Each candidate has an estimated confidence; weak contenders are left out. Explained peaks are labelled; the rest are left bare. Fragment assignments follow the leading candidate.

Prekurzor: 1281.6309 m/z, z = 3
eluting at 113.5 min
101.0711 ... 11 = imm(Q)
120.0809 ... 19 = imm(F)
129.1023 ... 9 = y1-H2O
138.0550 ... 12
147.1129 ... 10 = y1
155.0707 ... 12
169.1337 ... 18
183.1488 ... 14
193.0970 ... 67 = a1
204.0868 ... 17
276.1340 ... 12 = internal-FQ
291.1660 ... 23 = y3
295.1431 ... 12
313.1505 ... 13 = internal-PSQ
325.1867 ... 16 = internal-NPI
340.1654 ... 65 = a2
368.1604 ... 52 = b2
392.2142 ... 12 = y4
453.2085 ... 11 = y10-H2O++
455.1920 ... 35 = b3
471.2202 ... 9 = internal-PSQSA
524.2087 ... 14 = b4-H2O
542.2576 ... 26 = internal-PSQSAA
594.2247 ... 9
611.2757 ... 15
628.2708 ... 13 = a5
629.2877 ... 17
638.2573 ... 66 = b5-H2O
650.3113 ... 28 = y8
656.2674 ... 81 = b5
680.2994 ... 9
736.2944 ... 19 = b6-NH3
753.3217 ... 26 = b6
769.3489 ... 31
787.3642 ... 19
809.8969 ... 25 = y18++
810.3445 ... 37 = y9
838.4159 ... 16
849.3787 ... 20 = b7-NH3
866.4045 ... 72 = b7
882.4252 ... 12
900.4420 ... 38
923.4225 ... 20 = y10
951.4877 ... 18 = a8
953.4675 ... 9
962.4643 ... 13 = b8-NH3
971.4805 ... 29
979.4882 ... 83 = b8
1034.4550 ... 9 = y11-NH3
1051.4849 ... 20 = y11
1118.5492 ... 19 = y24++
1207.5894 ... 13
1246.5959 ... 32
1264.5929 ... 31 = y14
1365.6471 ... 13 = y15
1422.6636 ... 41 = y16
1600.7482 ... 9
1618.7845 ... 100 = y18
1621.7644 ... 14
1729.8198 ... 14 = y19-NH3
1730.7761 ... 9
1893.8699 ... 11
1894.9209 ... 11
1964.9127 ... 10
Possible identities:
- (cam)-YFSSNPIIPSQSAASSAIAFQPVGTGGVQLC(cam)GGGSTGSK: 0.75
- something unlisted: 0.25
Measured neutral mass: 3841.871 Da

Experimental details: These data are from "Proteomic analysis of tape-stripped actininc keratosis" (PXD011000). Organism(s): Homo sapiens. The peptides come from proteins digested with trypsin. Instrument: Q Exactive; fragmentation: HCD.